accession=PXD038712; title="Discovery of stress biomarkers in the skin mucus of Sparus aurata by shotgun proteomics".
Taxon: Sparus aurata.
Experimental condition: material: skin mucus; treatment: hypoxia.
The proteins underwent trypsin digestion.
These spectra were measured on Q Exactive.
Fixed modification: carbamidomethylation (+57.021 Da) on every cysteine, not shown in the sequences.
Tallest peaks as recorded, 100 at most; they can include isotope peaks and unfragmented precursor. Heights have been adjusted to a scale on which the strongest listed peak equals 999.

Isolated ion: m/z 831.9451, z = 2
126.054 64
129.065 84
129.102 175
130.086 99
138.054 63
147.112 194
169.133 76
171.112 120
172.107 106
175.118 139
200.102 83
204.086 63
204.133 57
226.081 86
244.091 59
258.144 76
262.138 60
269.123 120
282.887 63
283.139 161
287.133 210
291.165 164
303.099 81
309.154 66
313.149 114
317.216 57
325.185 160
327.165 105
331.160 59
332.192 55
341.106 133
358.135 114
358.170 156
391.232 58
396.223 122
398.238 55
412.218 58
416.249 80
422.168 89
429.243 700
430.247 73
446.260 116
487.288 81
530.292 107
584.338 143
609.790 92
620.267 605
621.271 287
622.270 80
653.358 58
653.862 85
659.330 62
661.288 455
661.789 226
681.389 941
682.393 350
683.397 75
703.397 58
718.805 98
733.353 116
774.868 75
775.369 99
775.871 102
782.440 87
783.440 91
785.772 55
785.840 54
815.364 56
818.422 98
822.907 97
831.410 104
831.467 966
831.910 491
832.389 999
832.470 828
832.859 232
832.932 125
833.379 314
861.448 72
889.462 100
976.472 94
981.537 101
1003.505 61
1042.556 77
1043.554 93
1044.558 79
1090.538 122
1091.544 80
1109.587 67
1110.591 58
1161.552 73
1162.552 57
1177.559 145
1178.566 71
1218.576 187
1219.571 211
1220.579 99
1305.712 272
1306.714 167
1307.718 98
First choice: ASQAPVQAQTPPPVSGK (0.99)
PTMs: none
Theoretical neutral mass: 1661.8737 Da
Matched intensity: 27%
Cleavages seen: 11 of 16
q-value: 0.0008
Protein: Kinectin 1 (KTN1, A0A671USX8)
Location: 202-218
Species: Sparus aurata
Measured neutral mass: 1661.876 Da
Termini: one end was not made by the enzyme
Order taken from the database: A1-Q3, P5-V6, A8-Q9, P13-V14
Peak labels:
y1-H2O 129.102
y1-NH3 130.086
y1 147.112
y2 204.133
b3-H2O 269.123
b3 287.133
y3 291.165
int(QTP-H2O) 309.154
int(PVQ) 325.185
int(QTP) 327.165
b4 358.170
int(PPPV) 391.232
int(QAPV) 396.223
y5 487.288
y6 584.338
y13^2 653.358
y13^2 M+1 653.862
y7 681.389
y7 M+1 682.393
y7 M+2 683.397
y8 782.440
y10 981.537
y11 1109.587
y11 M+1 1110.591
y13 1305.712
y13 M+1 1306.714
y13 M+2 1307.718